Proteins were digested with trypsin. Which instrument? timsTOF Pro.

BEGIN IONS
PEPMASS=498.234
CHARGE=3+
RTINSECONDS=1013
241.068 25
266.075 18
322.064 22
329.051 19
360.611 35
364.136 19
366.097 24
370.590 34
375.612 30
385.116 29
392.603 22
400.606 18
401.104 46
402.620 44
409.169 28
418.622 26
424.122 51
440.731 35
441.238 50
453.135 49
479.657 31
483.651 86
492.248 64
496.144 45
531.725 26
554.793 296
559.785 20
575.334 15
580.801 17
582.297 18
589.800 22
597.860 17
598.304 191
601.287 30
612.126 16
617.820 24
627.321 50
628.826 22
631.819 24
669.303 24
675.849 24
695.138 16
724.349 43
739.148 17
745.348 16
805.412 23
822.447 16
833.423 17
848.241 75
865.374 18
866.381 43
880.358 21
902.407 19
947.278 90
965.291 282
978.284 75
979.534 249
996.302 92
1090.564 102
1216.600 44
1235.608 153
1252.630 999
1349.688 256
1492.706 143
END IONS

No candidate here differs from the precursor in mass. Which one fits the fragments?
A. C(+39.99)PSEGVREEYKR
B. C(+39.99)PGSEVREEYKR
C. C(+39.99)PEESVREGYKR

C(+39.99)PGSEVREEYKR, listed as B.

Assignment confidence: fairly confident, 90%
Interpreted peaks:
mz,ion
1252.63,y10
554.79,y8²⁺
1349.69,y11
979.53,y7
598.30,y9²⁺
1235.61,y10-NH3
1090.56,y8-H2O
496.14,b5-H2O
724.35,y5
440.73,y6²⁺
385.12,b4
241.07,b2
617.82,y10-H2O²⁺
589.80,y9-NH3²⁺
880.36,b8-H2O